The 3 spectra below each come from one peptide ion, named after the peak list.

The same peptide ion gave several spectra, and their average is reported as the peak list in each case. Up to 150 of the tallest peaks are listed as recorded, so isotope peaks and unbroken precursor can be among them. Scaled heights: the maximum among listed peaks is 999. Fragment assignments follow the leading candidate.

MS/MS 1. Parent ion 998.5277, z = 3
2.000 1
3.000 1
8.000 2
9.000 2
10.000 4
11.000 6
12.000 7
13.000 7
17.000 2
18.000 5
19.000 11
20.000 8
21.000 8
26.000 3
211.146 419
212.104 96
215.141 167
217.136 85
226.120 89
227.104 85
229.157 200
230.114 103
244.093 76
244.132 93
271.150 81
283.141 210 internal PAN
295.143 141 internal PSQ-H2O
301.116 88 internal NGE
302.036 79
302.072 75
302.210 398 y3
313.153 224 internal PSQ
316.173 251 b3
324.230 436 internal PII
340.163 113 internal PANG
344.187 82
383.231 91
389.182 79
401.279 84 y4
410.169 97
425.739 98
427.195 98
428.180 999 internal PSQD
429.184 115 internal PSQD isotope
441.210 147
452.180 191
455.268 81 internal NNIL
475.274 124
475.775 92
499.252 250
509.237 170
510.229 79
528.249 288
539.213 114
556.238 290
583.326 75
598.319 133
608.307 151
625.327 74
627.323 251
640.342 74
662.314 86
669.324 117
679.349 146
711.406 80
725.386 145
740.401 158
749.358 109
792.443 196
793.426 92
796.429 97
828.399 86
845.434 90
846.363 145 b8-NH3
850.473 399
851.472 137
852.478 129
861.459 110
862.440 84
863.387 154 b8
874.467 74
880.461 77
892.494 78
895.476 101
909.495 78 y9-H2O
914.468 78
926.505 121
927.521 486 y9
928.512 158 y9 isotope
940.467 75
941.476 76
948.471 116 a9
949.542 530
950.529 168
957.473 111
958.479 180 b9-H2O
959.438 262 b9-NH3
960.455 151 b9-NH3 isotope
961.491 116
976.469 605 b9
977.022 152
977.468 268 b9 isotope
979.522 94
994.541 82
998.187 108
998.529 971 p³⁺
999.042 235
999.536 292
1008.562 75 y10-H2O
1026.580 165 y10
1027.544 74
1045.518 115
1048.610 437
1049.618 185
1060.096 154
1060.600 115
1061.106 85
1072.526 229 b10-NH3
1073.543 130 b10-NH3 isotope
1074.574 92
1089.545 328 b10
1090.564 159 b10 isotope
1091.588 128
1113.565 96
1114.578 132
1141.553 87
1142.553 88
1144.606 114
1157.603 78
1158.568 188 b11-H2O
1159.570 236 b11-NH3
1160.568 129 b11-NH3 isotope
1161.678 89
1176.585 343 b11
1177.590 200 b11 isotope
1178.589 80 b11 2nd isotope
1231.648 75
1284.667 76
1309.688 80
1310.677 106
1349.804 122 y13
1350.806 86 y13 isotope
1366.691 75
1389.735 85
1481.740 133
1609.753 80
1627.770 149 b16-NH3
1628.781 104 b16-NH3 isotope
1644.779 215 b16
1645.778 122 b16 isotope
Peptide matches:
- ALMMSTNNILSPANGEPIIVPSQDVVLGL | high

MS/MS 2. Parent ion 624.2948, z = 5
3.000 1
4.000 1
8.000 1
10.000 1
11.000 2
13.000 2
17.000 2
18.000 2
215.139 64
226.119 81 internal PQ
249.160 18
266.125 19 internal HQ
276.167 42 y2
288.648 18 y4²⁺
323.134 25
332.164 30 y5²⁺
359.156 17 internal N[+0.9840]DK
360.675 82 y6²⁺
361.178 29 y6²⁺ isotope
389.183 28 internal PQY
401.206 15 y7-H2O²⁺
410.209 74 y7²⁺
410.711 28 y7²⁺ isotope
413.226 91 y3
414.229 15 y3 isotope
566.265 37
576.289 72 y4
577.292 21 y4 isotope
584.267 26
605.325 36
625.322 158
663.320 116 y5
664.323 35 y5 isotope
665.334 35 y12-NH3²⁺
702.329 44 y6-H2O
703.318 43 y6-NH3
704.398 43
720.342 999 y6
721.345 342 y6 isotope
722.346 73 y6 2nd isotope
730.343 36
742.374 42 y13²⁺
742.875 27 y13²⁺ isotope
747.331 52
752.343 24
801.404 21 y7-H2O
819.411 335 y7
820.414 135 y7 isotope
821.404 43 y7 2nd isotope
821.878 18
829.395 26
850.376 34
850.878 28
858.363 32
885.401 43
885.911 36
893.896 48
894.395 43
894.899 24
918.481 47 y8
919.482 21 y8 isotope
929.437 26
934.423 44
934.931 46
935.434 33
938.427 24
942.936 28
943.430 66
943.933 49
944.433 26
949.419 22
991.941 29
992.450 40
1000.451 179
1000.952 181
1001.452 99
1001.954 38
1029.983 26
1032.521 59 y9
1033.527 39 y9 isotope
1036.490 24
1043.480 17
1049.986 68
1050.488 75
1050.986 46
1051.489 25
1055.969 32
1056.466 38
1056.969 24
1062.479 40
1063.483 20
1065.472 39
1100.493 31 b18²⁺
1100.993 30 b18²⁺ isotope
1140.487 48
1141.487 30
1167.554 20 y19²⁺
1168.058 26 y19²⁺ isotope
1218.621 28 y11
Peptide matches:
- AEN[+0.9840]DKPQYLSDWWHQSVNVVGSYHTR | high

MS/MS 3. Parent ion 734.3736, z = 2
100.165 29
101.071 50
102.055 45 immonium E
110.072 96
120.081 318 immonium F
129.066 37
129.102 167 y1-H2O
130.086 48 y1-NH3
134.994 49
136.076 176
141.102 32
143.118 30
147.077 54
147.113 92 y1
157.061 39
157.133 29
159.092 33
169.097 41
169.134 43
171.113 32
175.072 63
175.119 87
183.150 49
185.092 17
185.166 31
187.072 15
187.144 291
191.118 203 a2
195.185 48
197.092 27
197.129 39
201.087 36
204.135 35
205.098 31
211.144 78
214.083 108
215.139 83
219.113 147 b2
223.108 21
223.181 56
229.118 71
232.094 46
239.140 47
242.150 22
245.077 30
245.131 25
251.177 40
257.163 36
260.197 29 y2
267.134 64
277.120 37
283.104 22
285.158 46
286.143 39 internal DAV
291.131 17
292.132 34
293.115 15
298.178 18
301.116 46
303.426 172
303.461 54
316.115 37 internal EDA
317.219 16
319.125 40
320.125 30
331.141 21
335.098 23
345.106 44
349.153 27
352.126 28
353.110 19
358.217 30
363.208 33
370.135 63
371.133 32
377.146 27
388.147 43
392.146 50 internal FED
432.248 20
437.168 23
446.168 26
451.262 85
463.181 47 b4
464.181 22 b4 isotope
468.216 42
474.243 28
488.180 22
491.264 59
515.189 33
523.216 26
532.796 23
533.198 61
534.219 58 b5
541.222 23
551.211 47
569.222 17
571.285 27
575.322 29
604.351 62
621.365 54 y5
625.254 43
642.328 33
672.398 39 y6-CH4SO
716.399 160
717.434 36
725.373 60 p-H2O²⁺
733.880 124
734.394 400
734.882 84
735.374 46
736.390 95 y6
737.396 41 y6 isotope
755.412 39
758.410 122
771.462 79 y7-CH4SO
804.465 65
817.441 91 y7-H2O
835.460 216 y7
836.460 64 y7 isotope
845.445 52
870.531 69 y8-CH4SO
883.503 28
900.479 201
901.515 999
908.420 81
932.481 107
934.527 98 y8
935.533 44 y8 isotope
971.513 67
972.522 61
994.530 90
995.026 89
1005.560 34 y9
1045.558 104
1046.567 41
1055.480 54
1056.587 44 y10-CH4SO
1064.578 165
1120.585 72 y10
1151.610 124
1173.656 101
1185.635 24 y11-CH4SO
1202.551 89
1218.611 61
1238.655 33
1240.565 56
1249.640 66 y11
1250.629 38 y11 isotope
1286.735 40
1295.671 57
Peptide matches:
- AFEDAVVDTLM[+15.9949]IK | very high

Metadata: The sample material stems from Escherichia coli. Fragmentation used: HCD.